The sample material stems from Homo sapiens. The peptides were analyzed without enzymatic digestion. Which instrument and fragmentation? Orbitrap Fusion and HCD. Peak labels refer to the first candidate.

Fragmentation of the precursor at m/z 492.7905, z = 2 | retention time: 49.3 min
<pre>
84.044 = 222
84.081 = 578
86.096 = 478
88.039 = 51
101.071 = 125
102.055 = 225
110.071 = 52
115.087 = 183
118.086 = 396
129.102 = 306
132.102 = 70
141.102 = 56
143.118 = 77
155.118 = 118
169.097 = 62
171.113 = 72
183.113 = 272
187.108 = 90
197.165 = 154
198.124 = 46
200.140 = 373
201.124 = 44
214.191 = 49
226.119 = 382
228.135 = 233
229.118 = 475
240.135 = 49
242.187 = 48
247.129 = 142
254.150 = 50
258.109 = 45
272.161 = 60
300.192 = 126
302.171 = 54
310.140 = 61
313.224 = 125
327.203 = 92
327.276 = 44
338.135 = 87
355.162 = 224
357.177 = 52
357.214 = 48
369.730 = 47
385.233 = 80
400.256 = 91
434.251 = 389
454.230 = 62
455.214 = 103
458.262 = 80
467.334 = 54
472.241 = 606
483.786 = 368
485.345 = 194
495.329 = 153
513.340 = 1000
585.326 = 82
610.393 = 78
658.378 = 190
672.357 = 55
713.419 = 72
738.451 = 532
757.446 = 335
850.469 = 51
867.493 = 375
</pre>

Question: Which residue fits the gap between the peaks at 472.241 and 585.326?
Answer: Gap 113.085: leucine or isoleucine (L/I), residue mass 113.084.

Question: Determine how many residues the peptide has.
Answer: Residue count: 9.

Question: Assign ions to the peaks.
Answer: b5+ at 513.340, y4+ at 472.241, imm(K-NH3) at 84.081, b7+ at 738.451, imm(L/I) at 86.096, y2-H2O+ at 229.118, y1+ at 118.086, b8++ at 434.251, int. PQ at 226.119, b8+ at 867.493, p-H2O++ at 483.786, int. SL-H2O at 183.113, imm(E) at 102.055, int. PQE at 355.162, imm(E-H2O) at 84.044, a5+ at 485.345, b5-H2O+ at 495.329, y2+ at 247.129, imm(Q) at 101.071, b3+ at 313.224, y4-NH3+ at 455.214, b4+ at 400.256, y5+ at 585.326, b6+ at 610.393, y4-H2O+ at 454.230, int. IAS at 272.161, y6+ at 672.357, y3-H2O+ at 357.177, b8-NH3+ at 850.469, int. IAS-H2O at 254.150, a2+ at 214.191, b2+ at 242.187, b7++ at 369.730, int. PQ-CO at 198.124, int. QE at 258.109, int. SL at 201.124

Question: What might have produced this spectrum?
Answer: KIASLPQEV (99%)

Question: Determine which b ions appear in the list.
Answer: b2, b3, b4, b5, b6, b7 and b8.

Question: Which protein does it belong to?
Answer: Regulation of nuclear pre-mRNA domain-containing protein 1B (RPRD1B, Q9NQG5), residues 200 to 208.

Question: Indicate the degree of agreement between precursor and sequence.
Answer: The calculated m/z is 492.7898, so the error is +1.3 ppm.